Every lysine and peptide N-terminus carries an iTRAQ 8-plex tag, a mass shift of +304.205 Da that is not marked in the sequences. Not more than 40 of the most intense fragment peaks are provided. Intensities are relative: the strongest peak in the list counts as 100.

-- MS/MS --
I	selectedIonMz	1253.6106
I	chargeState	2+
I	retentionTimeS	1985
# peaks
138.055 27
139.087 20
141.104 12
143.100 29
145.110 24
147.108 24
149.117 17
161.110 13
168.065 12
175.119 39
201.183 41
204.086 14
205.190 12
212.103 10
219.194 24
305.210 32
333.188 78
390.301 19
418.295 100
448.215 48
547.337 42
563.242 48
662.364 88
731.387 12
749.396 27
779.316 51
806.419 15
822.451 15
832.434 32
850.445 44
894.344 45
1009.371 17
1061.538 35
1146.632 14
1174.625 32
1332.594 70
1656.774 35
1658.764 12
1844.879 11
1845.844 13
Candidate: IEDSTPNIPLIDDTDDDSAR (prob. 0.99)
Modifications: only the fixed ones; Chemical formula: C97[13C]7H168N27[15N]O43; Monoisotopic mass: 2505.2025 Da; Error: +1.6 ppm; Share of listed intensity explained: 74%; Cleavages seen: 14 of 19; Source protein: Calcium-transporting ATPase (A0A3Q1EMA1); Measured neutral mass: 2505.207 Da; Residues whose order the peaks leave open: P6-N7, P9-I11, T14-D15, S18-A19
Fragment annotation: [(175.119, "y1"), (212.103, "PN internal"), (305.210, "intact tag"), (333.188, "y3"), (390.301, "a1"), (418.295, "b1"), (448.215, "y4"), (547.337, "b2"), (563.242, "y5"), (662.364, "b3"), (731.387, "b4-H2O"), (749.396, "b4"), (779.316, "y7"), (822.451, "a5"), (832.434, "b5-H2O"), (850.445, "b5"), (894.344, "y8"), (1009.371, "y9"), (1061.538, "b7"), (1146.632, "a8"), (1174.625, "b8"), (1332.594, "y12"), (1656.774, "y15")]

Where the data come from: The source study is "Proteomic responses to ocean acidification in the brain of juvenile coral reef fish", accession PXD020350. Organism(s): Acanthochromis polyacanthus. Sample conditions: material: whole brain; time: juvenile, 5 weeks old; extract: protein, tryptic peptides, SCX fractionated; mixed channels: control and elevated CO2 (short-term, long-term, inter-generational) for sensitive and tolerant parental phenotypes. Cleavage enzyme: trypsin. Mass spectrometer: Q Exactive HF.